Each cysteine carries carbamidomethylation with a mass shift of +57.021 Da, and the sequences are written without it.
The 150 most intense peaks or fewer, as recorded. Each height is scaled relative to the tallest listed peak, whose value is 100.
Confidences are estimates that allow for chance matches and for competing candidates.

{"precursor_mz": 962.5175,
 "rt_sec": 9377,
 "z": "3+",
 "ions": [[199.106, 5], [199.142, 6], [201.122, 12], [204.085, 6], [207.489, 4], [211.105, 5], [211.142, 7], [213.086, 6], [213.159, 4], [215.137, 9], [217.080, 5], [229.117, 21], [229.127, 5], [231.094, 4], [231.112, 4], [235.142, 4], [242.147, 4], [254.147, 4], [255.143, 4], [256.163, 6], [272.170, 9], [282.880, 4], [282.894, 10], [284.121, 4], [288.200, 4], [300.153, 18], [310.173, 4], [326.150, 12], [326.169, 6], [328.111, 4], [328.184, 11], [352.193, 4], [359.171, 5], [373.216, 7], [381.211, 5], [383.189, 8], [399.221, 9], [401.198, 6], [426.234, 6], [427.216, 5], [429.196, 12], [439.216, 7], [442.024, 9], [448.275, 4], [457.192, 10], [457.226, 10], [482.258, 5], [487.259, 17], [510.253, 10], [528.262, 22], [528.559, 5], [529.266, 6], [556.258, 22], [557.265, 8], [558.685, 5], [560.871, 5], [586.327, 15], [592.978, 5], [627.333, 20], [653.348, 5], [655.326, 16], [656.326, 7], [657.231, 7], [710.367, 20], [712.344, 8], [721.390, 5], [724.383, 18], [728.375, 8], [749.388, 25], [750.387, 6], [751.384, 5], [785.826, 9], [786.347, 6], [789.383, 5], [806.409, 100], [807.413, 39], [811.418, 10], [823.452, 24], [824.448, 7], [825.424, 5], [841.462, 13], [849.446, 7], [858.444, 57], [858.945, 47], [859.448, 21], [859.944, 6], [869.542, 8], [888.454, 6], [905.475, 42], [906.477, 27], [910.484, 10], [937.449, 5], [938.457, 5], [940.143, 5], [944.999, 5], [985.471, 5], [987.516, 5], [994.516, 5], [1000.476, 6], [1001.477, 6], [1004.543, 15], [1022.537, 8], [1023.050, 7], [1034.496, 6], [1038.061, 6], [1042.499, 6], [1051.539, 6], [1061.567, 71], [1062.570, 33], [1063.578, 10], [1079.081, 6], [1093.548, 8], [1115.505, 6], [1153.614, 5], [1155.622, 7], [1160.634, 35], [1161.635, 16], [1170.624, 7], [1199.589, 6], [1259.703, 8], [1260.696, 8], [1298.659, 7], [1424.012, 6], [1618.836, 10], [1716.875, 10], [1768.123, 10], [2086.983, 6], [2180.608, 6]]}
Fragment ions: y2 +PR at 272.170, y3 +T at 373.216, y4 +N at 487.259, y5 +V at 586.327, y6 +Y at 749.388, y7 +G at 806.409, y8 +V at 905.475, y9 +V at 1004.543, y10 +G at 1061.567, y11 +V at 1160.634, y12 +V at 1259.703, y15 +PMM at 1618.836, y16^2+ +P at 858.444, b2 +EV at 229.117, b3 +V at 328.184, b4 +E at 457.226, b5 +A at 528.262, b6 +V at 627.333, b7 +T at 728.375, b8 +I at 841.462, b11 +VET at 1170.624, y2-NH3 at 255.143, y7-NH3 at 789.383, y8-NH3 at 888.454, y9-NH3 at 987.516, y16-H2O^2+ at 849.446, b2-H2O at 211.105, b3-H2O at 310.173, b4-H2O at 439.216, b5-H2O at 510.253, b7-H2O at 710.367, b8-H2O at 823.452, a2 at 201.122, int. TP at 199.106, int. VV at 199.142, int. ET-H2O at 213.086, int. IV at 213.159, int. TI at 215.137, int. ET at 231.094, int. MV at 231.112, int. VVG at 256.163, int. VEA at 300.153, int. PPM at 326.150, int. VVEA at 399.221, int. EAVT at 401.198, int. VETP at 427.216, int. PPMM at 457.192, int. PPMMV at 556.258, int. PPMMVV at 655.326, b5 isotope at 529.266, int. PPMMV isotope at 557.265, int. PPMMVV isotope at 656.326, y6 isotope at 750.387, y6 2nd isotope at 751.384, y7 isotope at 807.413, b8-H2O isotope at 824.448, y16^2+ isotope at 858.945, y16^2+ 2nd isotope at 859.448, y16^2+ 3rd isotope at 859.944, y8 isotope at 906.477, y10 isotope at 1062.570, y10 2nd isotope at 1063.578, y11 isotope at 1161.635, y12 isotope at 1260.696
First choice: EVVEAVTIVETPPMMVVGVVGYVNTPR
Match confidence: 90%
Modified residues: none; Formula: C129H213N31O39S2; Precursor mass error: +7.9 ppm; Bond coverage: 20 of 26; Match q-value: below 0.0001; Protein match: Large ribosomal subunit protein uL3 (RPL3, A0A671X145)

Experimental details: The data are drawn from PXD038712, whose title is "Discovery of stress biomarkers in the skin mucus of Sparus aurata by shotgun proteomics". The sample comes from Sparus aurata. Sample conditions: material: skin mucus; treatment: hypoxia. The sample was digested using trypsin. What were the spectra measured on? Q Exactive.